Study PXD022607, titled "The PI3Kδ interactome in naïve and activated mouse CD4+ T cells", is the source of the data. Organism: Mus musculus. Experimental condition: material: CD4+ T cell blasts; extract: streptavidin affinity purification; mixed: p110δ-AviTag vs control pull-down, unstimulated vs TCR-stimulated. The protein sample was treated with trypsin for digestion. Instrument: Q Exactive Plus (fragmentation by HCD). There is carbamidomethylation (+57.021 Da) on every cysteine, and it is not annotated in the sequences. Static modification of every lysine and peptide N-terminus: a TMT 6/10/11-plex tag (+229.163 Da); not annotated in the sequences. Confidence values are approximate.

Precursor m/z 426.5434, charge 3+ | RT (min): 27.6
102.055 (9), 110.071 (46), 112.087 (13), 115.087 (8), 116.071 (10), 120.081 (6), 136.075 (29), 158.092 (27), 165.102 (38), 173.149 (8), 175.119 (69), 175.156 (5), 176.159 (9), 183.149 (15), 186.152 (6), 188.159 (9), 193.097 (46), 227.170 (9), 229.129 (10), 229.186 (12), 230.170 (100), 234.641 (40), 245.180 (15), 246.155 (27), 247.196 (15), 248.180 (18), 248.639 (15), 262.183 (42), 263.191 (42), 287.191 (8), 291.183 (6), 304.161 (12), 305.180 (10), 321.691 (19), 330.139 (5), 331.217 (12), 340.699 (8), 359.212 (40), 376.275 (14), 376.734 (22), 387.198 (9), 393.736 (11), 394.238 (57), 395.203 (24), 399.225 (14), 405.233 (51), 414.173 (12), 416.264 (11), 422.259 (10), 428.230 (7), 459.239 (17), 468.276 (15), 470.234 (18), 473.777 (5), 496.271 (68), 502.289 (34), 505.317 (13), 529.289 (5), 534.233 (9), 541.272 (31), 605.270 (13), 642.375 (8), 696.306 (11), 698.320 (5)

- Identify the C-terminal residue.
  Arginine (R).

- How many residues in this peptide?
  A total of 8 residues.

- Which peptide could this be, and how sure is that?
  EHLAM[Oxidation]M[Oxidation]ER, 99%

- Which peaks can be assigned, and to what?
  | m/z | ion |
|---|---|
| 175.119 | y1 +R |
| 304.161 | y2 +E |
| 359.212 | b1 +E |
| 496.271 | b2 +H |
| 248.639 | b2^2+ |
| 305.180 | b3^2+ +L |
| 340.699 | b4^2+ +A |
| 158.092 | y1-17 |
| 387.198 | y3-64 |
| 534.233 | y4-64 |
| 605.270 | y5-64 |
| 331.217 | a1 |
| 468.276 | a2 |
| 102.055 | immonium E |
| 110.071 | immonium H |
| 112.087 | immonium R-17 |
| 230.170 | cleaved tag |